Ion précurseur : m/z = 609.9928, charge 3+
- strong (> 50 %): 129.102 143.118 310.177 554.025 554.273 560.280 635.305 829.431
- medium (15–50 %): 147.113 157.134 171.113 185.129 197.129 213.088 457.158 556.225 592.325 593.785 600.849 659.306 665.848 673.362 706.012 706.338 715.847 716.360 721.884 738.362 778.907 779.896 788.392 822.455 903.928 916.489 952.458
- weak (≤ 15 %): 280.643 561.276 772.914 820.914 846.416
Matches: {"AVTNGEINLKDLPGSSGR": "very likely"}
Calculated monoisotopic mass: 1826.9486 Da; Explained intensity: 32%; From protein: tRNA (pseudouridine(54)-N(1))-methyltransferase (trmY, Q6LYR4); Neutral mass: 1826.957 Da
Peaks accounted for: 560.280 y6 | 280.643 y6++ | 673.362 y7 +L | 788.392 y8 +D | 916.489 y9 +K | 721.884 y14++ | 778.907 y15++ +N | 829.431 y16++ +T | 171.113 b2 +AV | 820.914 y16-NH3++ | 143.118 a2

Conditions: Organisms in this study: Nitratidesulfovibrio vulgaris str. Hildenborough and Methanococcus maripaludis S2. Sample details: treatment: monoculture; material: whole cells; medium: CCMA medium, anaerobic, 37 °C; time: stationary phase. The enzyme used for digestion was trypsin. Acquisition details: instrument Orbitrap Exploris 480, fragmentation HCD.